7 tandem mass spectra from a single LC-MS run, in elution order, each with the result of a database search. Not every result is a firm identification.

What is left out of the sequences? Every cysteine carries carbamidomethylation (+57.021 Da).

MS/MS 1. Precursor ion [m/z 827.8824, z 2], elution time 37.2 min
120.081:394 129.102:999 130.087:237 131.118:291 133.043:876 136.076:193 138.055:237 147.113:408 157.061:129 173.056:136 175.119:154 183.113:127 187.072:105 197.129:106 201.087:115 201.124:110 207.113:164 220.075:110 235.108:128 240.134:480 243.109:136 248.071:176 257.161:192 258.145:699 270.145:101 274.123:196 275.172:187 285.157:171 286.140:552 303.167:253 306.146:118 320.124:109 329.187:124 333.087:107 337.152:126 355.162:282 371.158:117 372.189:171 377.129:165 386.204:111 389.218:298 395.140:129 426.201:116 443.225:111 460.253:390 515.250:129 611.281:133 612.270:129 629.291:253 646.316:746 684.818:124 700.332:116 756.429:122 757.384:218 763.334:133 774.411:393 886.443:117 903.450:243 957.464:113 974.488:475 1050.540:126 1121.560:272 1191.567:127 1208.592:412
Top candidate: GDLCSFAEKGEANQK with an M+1 precursor
Match confidence: confident
Bonds covered: 12 of 14
Peaks accounted for: 129.10 = y1-H2O | 133.04 = Imm-C(cam) | 646.32 = y6 | 258.15 = a3 | 286.14 = b3 | 974.49 = y9 | 1208.59 = y11 | 147.11 = y1 | 120.08 = Imm-F | 774.41 = y7 | 460.25 = y4 | 389.22 = y3 | 1121.56 = y10 | 629.29 = y6-NH3 | 903.45 = y8 | 130.09 = y1-NH3 | 757.38 = y7-NH3 | 274.12 = int(LC) | 257.16 = y2-H2O | 275.17 = y2 | 248.07 = int(CS) | 372.19 = y3-NH3 | 377.13 = int(CSF-H2O) | 207.11 = int(SF-CO) | 173.06 = b2 | 243.11 = int(NQ) | 395.14 = int(CSF) | 235.11 = int(SF) | 1191.57 = y11-NH3 | 684.82 = y12²⁺ | 306.15 = int(SFA) | 201.09 = int(AE) | 957.46 = y9-NH3 | 443.23 = y4-NH3 | 386.20 = int(AEKG) | 220.08 = int(CS-CO) | 187.07 = int(GE)

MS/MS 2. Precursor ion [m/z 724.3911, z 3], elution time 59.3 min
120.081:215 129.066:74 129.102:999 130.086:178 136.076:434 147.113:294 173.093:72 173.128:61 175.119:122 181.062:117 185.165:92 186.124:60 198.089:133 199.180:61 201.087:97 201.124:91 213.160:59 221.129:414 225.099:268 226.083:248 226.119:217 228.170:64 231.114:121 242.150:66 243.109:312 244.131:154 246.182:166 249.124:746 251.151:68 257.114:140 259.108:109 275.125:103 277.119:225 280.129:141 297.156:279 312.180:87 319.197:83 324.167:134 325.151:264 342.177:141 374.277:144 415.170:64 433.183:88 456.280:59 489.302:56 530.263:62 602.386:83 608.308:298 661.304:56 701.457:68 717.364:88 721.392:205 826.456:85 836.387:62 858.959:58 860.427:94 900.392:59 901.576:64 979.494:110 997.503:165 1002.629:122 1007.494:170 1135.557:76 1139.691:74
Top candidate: QNVLSGM[Oxidation]GDLHTSIVLDKVK with an M+1 precursor
Match confidence: confident
Bonds covered: 11 of 19
Peaks accounted for: 129.10 = y1-H2O | 243.11 = b2 | 147.11 = y1 | 225.10 = b2-H2O | 325.15 = b3-NH3 | 226.08 = b2-NH3 | 130.09 = y1-NH3 | 246.18 = y2 | 374.28 = y3 | 342.18 = b3 | 324.17 = b3-H2O | 1002.63 = y9 | 602.39 = y5 | 1139.69 = y10 | 701.46 = y6 | 901.58 = y8 | 228.17 = y2-H2O | 456.28 = int(VLDK) | 900.39 = b9-H2O | 489.30 = y4

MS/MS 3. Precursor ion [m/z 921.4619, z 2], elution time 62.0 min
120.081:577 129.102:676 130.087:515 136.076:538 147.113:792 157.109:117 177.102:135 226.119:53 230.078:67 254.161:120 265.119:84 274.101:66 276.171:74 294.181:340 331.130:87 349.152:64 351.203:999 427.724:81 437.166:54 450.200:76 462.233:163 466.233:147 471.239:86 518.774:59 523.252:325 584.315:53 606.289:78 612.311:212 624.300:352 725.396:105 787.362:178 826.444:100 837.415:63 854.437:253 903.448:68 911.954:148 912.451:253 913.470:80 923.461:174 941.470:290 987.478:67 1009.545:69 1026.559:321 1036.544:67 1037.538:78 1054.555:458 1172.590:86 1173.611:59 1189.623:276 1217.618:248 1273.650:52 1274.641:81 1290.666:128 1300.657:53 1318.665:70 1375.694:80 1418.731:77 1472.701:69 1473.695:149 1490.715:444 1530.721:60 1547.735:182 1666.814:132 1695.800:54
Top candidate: RPAGTELESLYTGDGFK with an M+1 precursor
Match confidence: confident
Bonds covered: 12 of 16
Peaks accounted for: 351.20 = y3 | 147.11 = y1 | 129.10 = y1-H2O | 120.08 = Imm-F | 136.08 = Imm-Y | 130.09 = y1-NH3 | 1054.56 = b10 | 1490.72 = b14 | 624.30 = y6 | 294.18 = y2 | 523.25 = y5 | 1026.56 = a10 | 941.47 = b9 | 1189.62 = a11 | 854.44 = b8 | 912.45 = precursor-NH3²⁺ | 1217.62 = b11 | 612.31 = b6 | 1547.74 = b15 | 787.36 = y7 | 923.46 = b9-H2O | 462.23 = b9-H2O²⁺ | 1473.70 = b14-NH3 | 911.95 = precursor-H2O²⁺ | 466.23 = y4 | 1290.67 = a12 | 254.16 = b2 | 725.40 = b7 | 826.44 = a8 | 471.24 = b9²⁺ | 265.12 = int(YT) | 427.72 = b8²⁺ | 913.47 = a9 | 1375.69 = b13 | 606.29 = y6-H2O | 276.17 = y2-H2O | 1318.67 = b12 | 1472.70 = b14-H2O | 987.48 = y9 | 230.08 = int(GDG) | 1036.54 = b10-H2O | 274.10 = int(TGD) | 837.42 = b8-NH3 | 1530.72 = b15-NH3 | 518.77 = b10-H2O²⁺ | 437.17 = int(YTGD) | 226.12 = int(PAG) | 1300.66 = b12-H2O | 584.32 = a6

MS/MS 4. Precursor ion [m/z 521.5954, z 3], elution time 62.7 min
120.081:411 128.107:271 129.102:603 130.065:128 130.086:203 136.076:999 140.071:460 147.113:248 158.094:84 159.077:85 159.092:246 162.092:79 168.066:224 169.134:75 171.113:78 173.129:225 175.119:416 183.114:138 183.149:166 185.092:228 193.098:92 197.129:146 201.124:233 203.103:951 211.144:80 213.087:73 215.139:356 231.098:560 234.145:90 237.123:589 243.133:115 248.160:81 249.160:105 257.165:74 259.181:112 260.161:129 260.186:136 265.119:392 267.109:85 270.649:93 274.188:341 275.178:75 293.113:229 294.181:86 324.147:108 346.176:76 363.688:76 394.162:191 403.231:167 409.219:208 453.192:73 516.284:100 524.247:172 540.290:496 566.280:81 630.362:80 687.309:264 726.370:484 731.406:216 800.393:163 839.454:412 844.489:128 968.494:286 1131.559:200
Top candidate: TEVTYELWHEVR with an M+1 precursor
Match confidence: confident
Bonds covered: 9 of 11
Peaks accounted for: 136.08 = Imm-Y | 203.10 = a2 | 237.12 = int(TY-CO) | 231.10 = b2 | 540.29 = y4 | 726.37 = y5 | 175.12 = y1 | 839.45 = y6 | 265.12 = int(TY) | 215.14 = int(EL-CO) | 274.19 = y2 | 968.49 = y7 | 159.09 = Imm-W | 201.12 = int(VT) | 293.11 = int(YE) | 173.13 = int(VT-CO) | 1131.56 = y8 | 394.16 = int(TYE) | 403.23 = y3 | 183.11 = int(VT-H2O) | 243.13 = int(EL) | 324.15 = int(WH) | 270.65 = y4²⁺ | 267.11 = int(HE) | 158.09 = y1-NH3 | 566.28 = y8²⁺ | 363.69 = y5²⁺ | 213.09 = b2-H2O | 453.19 = int(WHE)

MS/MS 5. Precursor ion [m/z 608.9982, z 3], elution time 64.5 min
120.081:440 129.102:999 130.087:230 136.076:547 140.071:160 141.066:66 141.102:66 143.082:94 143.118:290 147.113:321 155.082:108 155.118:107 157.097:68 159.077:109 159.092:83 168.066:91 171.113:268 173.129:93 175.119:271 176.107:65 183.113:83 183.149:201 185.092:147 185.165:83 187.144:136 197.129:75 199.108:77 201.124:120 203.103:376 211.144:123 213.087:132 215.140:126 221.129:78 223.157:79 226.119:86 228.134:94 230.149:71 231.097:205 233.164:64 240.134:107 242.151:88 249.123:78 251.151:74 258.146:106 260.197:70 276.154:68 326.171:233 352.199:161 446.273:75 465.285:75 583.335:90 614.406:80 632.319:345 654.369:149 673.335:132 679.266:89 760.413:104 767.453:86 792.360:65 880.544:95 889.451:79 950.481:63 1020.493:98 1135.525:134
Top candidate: ITHIPTGLVVICQDEK with an M+2 precursor
Match confidence: fairly confident
Bonds covered: 7 of 15
Peaks accounted for: 129.10 = y1-H2O | 147.11 = y1 | 130.09 = y1-NH3 | 352.20 = b3 | 187.14 = a2 | 215.14 = b2 | 258.15 = y2-H2O | 679.27 = y5 | 465.29 = b4 | 197.13 = b2-H2O | 276.15 = y2 | 792.36 = y6

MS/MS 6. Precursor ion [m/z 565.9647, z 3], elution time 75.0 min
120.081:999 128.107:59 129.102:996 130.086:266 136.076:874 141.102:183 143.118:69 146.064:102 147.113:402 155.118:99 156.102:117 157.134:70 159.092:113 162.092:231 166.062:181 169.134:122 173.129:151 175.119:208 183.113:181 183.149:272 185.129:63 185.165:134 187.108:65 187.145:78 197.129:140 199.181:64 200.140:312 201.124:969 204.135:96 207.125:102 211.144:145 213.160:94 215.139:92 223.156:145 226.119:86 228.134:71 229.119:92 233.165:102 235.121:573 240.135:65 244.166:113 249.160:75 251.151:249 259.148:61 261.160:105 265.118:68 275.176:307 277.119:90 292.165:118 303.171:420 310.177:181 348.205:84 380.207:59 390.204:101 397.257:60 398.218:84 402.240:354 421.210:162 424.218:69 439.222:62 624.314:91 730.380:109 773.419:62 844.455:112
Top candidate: DIPHLFEIYKEYK with an M+1 precursor
Match confidence: leaning
Peaks accounted for: 120.08 = Imm-F | 129.10 = y1-H2O | 201.12 = a2 | 136.08 = Imm-Y | 147.11 = y1 | 130.09 = y1-NH3 | 310.18 = y2 | 421.21 = y3-H2O | 292.17 = y2-H2O | 730.38 = y5 | 390.20 = int(LFE) | 229.12 = b2 | 624.31 = int(PHLFE) | 398.22 = int(HLF) | 348.21 = int(IPH) | 439.22 = y3

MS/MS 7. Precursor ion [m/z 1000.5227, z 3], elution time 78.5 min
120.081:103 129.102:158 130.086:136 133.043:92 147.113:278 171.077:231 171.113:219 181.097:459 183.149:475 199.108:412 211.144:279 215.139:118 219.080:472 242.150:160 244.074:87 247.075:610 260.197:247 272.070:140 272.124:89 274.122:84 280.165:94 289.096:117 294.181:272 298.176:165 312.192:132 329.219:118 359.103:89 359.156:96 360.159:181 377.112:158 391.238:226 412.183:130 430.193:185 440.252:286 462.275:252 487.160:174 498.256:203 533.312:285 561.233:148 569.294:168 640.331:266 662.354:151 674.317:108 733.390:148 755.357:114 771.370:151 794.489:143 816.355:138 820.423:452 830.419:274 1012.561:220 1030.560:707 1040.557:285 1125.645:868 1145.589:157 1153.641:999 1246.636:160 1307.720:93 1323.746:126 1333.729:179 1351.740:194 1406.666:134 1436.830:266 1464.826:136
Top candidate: DMISQVRPIIPTIQCTDPISAEAAMIK with an M+1 precursor
Match confidence: confident
Bonds covered: 20 of 26
Peaks accounted for: 1153.64 = b10 | 1125.65 = a10 | 1030.56 = y10 | 247.08 = b2 | 183.15 = int(PI-CO) | 219.08 = a2 | 181.10 = int(PT-H2O) | 820.42 = y8 | 199.11 = int(PT) | 440.25 = int(PTIQ) | 533.31 = y5 | 1040.56 = b9 | 211.14 = int(PI) | 147.11 = y1 | 830.42 = b7 | 294.18 = int(IPT-H2O) | 1436.83 = a13 | 462.28 = y4 | 260.20 = y2 | 391.24 = y3 | 1012.56 = a9 | 171.11 = int(PT-CO) | 498.26 = int(PISAE) | 1351.74 = b12 | 360.16 = b3 | 1333.73 = b12-H2O | 569.29 = int(PISAEA) | 298.18 = int(PIS) | 242.15 = int(IQ) | 1246.64 = y12 | 129.10 = y1-H2O | 377.11 = int(CTD) | 1145.59 = y11 | 662.35 = y6 | 733.39 = y7 | 130.09 = y1-NH3 | 1464.83 = b13 | 1406.67 = y13 | 312.19 = int(IPT) | 1323.75 = a12 | 215.14 = int(TI) | 289.10 = int(QC) | 674.32 = b6 | 359.16 = int(SAEA) | 280.17 = int(PIS-H2O) | 133.04 = Imm-C(cam) | 272.12 = int(AEA) | 359.10 = int(CTD-H2O) | 274.12 = int(AAM)

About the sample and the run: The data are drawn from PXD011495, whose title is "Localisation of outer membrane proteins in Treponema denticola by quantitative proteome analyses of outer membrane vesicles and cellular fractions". The analysed material came from Treponema denticola ATCC 35405. Conditions of this sample: strain: ATCC 35405. Proteolysis was carried out with trypsin. Data were collected with HCD fragmentation on Q Exactive.